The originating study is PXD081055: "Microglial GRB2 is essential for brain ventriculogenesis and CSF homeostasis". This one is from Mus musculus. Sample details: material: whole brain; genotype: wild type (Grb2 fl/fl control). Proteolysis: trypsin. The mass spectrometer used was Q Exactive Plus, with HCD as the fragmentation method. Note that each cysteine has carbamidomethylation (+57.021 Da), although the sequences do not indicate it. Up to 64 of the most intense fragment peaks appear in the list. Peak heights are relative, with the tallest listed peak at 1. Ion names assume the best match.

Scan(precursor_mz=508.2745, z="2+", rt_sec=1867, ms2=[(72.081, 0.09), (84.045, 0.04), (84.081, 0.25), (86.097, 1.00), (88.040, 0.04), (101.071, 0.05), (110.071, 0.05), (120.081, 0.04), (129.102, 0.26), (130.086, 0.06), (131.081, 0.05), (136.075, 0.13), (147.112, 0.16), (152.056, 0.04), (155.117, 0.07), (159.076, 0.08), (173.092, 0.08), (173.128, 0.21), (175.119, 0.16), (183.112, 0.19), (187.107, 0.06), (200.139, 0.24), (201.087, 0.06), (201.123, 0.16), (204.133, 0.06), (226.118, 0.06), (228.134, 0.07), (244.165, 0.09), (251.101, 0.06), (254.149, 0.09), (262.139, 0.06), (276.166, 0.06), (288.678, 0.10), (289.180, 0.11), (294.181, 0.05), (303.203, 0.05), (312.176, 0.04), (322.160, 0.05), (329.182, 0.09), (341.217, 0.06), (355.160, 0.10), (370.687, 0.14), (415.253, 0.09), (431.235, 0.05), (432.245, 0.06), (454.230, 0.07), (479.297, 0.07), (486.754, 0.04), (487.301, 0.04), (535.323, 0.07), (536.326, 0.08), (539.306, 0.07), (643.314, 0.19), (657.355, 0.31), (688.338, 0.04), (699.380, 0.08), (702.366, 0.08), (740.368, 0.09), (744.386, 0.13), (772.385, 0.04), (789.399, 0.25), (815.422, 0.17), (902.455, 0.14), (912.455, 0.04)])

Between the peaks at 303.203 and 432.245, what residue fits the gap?
Gap 129.042: glutamate (E), residue mass 129.043.

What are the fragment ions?
147.112: y1 | 204.133: y2 | 303.203: y3 | 432.245: y4 | 657.355: y6 | 329.182: y6(2+) | 744.386: y7 | 815.422: y8 | 902.455: y9 | 201.123: b2 | 129.102: y1-H2O | 130.086: y1-NH3 | 187.107: y2-NH3 | 183.112: b2-H2O | 254.149: b3-H2O | 173.128: a2 | 244.165: a3 | 131.081: internal SA-CO | 159.076: internal SA | 226.118: internal PQ | 355.160: internal PQE | 454.230: internal PQEV | 72.081: V immonium | 84.045: E-H2O immonium | 84.081: K-NH3 immonium | 86.097: L/I immonium | 101.071: Q immonium

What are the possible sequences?
LSASPQEVGK
Chance of being right: 99%

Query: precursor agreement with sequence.
Theory gives m/z 508.2746; the error is then -0.1 ppm.